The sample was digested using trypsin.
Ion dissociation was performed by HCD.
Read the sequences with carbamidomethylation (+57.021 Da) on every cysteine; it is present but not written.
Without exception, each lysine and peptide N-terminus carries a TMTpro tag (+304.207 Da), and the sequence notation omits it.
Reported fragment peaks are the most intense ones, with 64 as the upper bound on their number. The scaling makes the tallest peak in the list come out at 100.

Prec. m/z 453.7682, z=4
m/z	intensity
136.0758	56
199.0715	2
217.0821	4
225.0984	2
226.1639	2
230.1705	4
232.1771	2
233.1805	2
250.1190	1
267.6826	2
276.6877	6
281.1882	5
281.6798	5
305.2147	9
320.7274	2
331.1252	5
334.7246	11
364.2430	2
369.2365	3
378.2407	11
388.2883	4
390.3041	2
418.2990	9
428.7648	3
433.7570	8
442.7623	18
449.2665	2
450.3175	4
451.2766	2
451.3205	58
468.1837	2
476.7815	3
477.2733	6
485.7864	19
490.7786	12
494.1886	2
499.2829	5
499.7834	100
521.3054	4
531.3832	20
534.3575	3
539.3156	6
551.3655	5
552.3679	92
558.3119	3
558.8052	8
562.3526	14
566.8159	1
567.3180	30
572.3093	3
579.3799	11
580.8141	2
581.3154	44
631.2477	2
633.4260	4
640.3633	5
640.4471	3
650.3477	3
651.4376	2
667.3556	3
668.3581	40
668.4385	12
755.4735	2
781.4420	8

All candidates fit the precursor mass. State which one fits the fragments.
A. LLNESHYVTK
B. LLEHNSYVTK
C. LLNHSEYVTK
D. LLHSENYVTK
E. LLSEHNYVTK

Option D, LLHSENYVTK.

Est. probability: 0.99
Peaks accounted for: 136.0758 (immonium Y) | 199.0715 (internal SE-H2O) | 217.0821 (internal SE) | 225.0984 (internal HS) | 226.1639 (y_1 2+) | 267.6826 (y_2-H2O 2+) | 276.6877 (y_2 2+) | 305.2147 (whole tag) | 331.1252 (internal SEN) | 334.7246 (b_3 2+) | 369.2365 (b_4-H2O 2+) | 378.2407 (b_4 2+) | 390.3041 (a_1) | 418.2990 (b_1) | 433.7570 (b_5-H2O 2+) | 442.7623 (b_5 2+) | 449.2665 (prec-H2O 4+) | 451.3205 (y_1) | 468.1837 (internal HSEN) | 490.7786 (b_6-H2O 2+) | 494.1886 (internal SENY) | 499.7834 (b_6 2+) | 531.3832 (b_2) | 534.3575 (y_2-H2O) | 552.3679 (y_2) | 572.3093 (b_7-H2O 2+) | 581.3154 (b_7 2+) | 633.4260 (y_3-H2O) | 640.4471 (a_3) | 651.4376 (y_3) | 668.4385 (b_3) | 755.4735 (b_4)